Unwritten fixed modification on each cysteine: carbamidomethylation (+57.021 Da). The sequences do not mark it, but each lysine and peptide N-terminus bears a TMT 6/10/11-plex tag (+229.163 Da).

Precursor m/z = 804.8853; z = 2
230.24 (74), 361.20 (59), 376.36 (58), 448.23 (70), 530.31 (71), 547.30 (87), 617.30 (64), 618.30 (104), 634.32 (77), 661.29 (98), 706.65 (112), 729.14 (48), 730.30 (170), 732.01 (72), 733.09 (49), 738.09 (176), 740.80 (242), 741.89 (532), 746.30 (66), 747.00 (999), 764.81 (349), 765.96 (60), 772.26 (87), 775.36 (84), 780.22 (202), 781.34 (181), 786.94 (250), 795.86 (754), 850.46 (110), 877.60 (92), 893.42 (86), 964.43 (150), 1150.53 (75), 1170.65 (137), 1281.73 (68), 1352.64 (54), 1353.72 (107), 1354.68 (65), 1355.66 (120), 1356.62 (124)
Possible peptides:
  MSVNS(ph)GSSSSK 75%
  MSVNSGS(ph)SSSK 10%
  MSVNSGSS(ph)SSK 5%
From protein: Cohesin subunit SA-1 (STAG1, Q8WVM7)
Organism: Homo sapiens
Precursor neutral mass: 1607.756 Da
Peak labels (first sequence): 361.20 [b1] | 376.36 [y1] | 448.23 [b2] | 547.30 [b3] | 661.29 [b4] | 730.30 [b5-H3PO4] | 795.86 [precursor-H2O^2] | 850.46 [y7-H3PO4] | 964.43 [y8-H3PO4] | 1150.53 [y10-H3PO4]

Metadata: Sample species: Homo sapiens. Sample details: strain: HEK293T; material: cells; extract: phosphopeptide enrichment (Fe-NTA); fraction: 6. Digestion: trypsin. Note that the data were acquired on Orbitrap Fusion Lumos with CID fragmentation. Fragment m/z values are accurate only to about 0.5.